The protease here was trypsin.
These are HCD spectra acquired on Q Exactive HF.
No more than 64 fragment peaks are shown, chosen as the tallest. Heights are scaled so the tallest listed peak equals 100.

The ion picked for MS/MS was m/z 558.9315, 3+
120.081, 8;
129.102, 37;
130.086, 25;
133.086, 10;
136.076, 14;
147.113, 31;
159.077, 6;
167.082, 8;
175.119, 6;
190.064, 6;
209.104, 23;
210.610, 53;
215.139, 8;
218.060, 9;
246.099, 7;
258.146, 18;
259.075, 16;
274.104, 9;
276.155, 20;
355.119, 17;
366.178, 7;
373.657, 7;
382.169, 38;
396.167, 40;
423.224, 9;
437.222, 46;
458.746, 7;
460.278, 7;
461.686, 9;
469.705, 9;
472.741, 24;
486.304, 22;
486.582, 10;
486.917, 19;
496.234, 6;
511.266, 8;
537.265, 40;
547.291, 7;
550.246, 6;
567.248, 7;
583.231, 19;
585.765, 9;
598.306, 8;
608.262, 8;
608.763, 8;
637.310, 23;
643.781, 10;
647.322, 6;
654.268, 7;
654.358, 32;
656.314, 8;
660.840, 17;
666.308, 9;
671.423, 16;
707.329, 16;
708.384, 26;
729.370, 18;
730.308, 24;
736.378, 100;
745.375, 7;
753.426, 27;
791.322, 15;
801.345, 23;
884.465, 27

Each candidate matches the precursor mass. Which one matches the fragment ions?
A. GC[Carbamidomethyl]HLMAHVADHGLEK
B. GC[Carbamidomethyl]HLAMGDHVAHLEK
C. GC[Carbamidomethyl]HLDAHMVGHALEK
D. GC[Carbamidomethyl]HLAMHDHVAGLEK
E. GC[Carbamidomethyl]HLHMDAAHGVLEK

C, i.e. GC[Carbamidomethyl]HLDAHMVGHALEK.

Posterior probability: 99%
Assigned peaks: y_1 (147.113), y_2 (276.155), y_4 (460.278), y_6 (654.358), y_7 (753.426), y_8 (884.465), y_9(2+) (511.266), y_12(2+) (660.840), y_13(2+) (729.370), y_13(3+) (486.582), b_2 (218.060), b_3 (355.119), b_5 (583.231), b_6 (654.268), b_7 (791.322), b_7(2+) (396.167), b_8(2+) (461.686), b_11(2+) (608.262), b_12(2+) (643.781), y_1-H2O (129.102), y_1-NH3 (130.086), y_2-H2O (258.146), a_2 (190.064), internal HLD (366.178), b_11(2+) iso1 (608.763)